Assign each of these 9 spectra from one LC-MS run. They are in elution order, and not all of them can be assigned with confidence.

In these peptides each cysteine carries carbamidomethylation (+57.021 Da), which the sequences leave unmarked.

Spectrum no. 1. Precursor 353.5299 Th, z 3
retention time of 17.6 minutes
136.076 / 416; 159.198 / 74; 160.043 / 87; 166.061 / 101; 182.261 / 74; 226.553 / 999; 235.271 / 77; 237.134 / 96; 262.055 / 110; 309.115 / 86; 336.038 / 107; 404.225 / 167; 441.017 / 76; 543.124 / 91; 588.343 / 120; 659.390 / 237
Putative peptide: YVHAALTRQ, 85%
PTMs: none | Elemental formula: C47H75N15O13 | Mass error: +0.9 ppm | Species: Fervidobacterium islandicum | Observed mass: 1057.568 Da
Fragment annotation: y3+ (404.225), y5+ (588.343), y6+ (659.390), Imm-Y (136.076)

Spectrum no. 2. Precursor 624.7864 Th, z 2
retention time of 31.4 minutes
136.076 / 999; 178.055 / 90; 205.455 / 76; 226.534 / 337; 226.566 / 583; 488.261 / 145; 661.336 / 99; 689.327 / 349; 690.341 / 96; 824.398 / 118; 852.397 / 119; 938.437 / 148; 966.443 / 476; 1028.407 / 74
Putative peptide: RAPYSNYNYT, 85%
PTMs: none | Elemental formula: C56H77N15O18 | Mass error: +0.9 ppm | Species: Fervidobacterium islandicum | Observed mass: 1247.558 Da
Fragment annotation: b4+ (488.261), b6+ (689.327), b7+ (852.397), b8+ (966.443), Imm-Y (136.076)

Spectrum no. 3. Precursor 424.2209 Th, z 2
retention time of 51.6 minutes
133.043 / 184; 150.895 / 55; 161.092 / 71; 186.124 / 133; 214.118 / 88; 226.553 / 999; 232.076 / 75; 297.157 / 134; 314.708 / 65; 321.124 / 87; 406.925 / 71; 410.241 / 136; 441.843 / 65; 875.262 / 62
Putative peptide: NVTLVCAA, 65%
Observed mass: 846.427 Da
Fragment annotation: y2+ (161.092), y3+ (321.124), b2+ (214.118), b3-H2O+ (297.157), b4-H2O+ (410.241), a2+ (186.124), Imm-C(cam) (133.043)

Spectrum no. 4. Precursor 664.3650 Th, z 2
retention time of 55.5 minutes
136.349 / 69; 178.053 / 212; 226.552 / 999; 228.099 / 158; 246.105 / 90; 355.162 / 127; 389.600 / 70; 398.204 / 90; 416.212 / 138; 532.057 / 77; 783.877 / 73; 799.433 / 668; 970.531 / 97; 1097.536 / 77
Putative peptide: SSALGIPGAEIANK, 60%
Observed mass: 1326.715 Da
Fragment annotation: y8+ (799.433), b3+ (246.105), b5+ (416.212), b3-H2O+ (228.099), b5-H2O+ (398.204), internal PGAE (355.162)

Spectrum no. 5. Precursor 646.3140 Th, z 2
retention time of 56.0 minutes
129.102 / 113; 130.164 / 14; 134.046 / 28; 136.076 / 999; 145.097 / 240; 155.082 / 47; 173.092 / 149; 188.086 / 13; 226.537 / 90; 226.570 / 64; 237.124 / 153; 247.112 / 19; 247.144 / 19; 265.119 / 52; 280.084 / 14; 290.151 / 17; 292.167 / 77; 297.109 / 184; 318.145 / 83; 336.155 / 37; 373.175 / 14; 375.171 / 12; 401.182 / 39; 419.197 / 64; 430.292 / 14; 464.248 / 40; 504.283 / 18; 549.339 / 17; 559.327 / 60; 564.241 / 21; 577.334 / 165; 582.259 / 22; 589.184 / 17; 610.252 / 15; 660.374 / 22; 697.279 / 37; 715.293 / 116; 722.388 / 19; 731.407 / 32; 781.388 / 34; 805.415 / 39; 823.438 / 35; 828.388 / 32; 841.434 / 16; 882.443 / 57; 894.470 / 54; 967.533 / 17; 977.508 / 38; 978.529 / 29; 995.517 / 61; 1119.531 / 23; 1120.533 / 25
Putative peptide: TAYKIPGYTYD, 99%
PTMs: none | Elemental formula: C61H86N12O19 | Mass error: +0.2 ppm | Species: Fervidobacterium islandicum | Observed mass: 1290.613 Da
Fragment annotation: y1+ (134.046), y2+ (297.109), y6+ (715.293), y9+ (1119.531), b2+ (173.092), b3+ (336.155), b4+ (464.248), b5+ (577.334), b7+ (731.407), b8+ (894.470), b9+ (995.517), y6-H2O+ (697.279), b2-H2O+ (155.082), b3-H2O+ (318.145), b5-H2O+ (559.327), b9-H2O+ (977.508), a2+ (145.097), a5+ (549.339), internal YT-CO (237.124), internal YT (265.119), internal YK (292.167), internal PGYTY (582.259), Imm-Y (136.076), y9+ iso1 (1120.533)

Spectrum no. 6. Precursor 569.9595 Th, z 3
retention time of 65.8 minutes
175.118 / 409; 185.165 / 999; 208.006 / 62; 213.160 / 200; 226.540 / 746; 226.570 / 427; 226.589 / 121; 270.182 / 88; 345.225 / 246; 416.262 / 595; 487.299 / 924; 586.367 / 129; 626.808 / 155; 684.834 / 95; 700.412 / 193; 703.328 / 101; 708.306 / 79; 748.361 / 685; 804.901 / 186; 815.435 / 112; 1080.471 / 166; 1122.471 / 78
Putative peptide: VLGADGSGTLDNVAAGIR with a sodium ion in place of a proton (+21.982 Da) (unlocalised), 90%
Species: Fervidobacterium islandicum | Observed mass: 1706.857 Da
Fragment annotation: y1+ (175.118), y3+ (345.225), y4+ (416.262), y5+ (487.299), y6+ (586.367), y7+ (700.412), y16++ (748.361), y17++ (804.901), b2+ (213.160), b3+ (270.182), a2+ (185.165)

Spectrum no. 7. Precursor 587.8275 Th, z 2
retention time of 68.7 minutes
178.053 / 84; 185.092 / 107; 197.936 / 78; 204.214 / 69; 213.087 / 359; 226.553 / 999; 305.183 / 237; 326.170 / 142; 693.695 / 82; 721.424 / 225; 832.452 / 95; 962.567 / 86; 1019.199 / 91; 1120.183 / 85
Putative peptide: PDLQGIFVTGK, 90%
PTMs: none | Elemental formula: C54H87N13O16 | Mass error: +0.9 ppm | Species: Fervidobacterium islandicum | Observed mass: 1173.640 Da
Fragment annotation: y3+ (305.183), y7+ (721.424), y9+ (962.567), b2+ (213.087), b3+ (326.170), y8-NH3+ (832.452), a2+ (185.092)

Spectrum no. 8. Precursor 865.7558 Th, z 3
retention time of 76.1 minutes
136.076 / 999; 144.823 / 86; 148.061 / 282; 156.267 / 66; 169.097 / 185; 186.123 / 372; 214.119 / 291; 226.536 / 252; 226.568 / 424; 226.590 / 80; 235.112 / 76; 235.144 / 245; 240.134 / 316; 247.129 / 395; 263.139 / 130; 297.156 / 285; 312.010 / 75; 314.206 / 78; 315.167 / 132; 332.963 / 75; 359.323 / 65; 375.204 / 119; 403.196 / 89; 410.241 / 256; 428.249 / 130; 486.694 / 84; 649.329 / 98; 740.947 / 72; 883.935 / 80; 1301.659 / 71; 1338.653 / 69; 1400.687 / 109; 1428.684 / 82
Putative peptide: NVTLVCAAGNENRPSLSYPAAYVE, 90%
PTMs: only the fixed ones | Elemental formula: C112H175N31O38S | Mass error: +0.8 ppm | Species: Fervidobacterium islandicum | Observed mass: 2594.246 Da
Fragment annotation: y1+ (148.061), y2+ (247.129), b2+ (214.119), b3+ (315.167), b4+ (428.249), b3-H2O+ (297.156), b4-H2O+ (410.241), a2+ (186.123), internal PA (169.097), internal YV-CO (235.144), internal PAA (240.134), internal YV (263.139), internal VTL (314.206), internal YPAA (403.196), Imm-Y (136.076)

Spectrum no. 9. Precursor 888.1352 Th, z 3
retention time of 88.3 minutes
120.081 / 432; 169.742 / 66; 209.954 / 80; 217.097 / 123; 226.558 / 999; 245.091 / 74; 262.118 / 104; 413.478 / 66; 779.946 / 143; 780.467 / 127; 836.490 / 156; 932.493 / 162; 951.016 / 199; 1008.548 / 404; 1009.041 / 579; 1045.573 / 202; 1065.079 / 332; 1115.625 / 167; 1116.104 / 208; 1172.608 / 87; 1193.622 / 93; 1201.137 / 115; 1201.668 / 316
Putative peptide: FGVDIVEVKTPETEASLVAESIAQK via the M+2 peak, 55%; FGVDIVEVKTPETEASLVAESIAQ[Deamidated]K via the M+1 peak, 5%
Deamidation and a 13C precursor both add about 1 Da.
Observed mass: 2661.384 Da (M+2 peak)
Fragment annotation (best match): y10+ (1045.573), y18++ (951.016), y20++ (1065.079), b23++ (1193.622), Imm-F (120.081)

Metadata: Origin (species): Fervidobacterium islandicum. The sample: strain: H-21; genome: CP126499. Digest: trypsin. Measured on Orbitrap Exploris 480.